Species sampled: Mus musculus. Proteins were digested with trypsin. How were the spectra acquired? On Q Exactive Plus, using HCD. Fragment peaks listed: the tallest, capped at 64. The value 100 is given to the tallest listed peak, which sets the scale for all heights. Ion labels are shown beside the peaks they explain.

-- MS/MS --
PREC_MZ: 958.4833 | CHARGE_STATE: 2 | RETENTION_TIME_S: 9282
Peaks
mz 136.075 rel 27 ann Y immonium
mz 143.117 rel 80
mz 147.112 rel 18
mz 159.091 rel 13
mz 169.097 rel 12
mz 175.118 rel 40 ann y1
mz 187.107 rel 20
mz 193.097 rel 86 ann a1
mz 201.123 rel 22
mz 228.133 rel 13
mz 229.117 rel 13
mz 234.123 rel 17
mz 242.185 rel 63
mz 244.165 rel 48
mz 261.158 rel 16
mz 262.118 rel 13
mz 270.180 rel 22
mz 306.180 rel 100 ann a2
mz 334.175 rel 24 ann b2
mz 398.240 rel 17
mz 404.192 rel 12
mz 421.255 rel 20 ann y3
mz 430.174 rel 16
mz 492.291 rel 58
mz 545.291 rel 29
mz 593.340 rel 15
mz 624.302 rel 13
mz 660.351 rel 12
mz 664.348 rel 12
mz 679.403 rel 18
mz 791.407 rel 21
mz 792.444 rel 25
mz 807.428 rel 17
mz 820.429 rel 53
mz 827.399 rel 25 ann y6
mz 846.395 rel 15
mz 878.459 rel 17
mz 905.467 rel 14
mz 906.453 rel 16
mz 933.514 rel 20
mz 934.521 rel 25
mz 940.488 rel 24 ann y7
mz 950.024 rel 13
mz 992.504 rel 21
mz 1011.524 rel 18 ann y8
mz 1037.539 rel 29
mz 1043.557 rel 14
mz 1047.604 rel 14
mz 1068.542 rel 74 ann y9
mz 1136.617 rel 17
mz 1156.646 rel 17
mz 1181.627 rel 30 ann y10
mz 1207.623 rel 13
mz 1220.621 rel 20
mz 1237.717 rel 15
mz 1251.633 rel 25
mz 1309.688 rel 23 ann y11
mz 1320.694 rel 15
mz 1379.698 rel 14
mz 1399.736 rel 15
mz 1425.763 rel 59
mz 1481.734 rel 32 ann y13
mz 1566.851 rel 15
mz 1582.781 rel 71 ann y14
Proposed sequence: (cam)-YITGDQLGALYQDFVR
Estimated confidence: moderate, 70%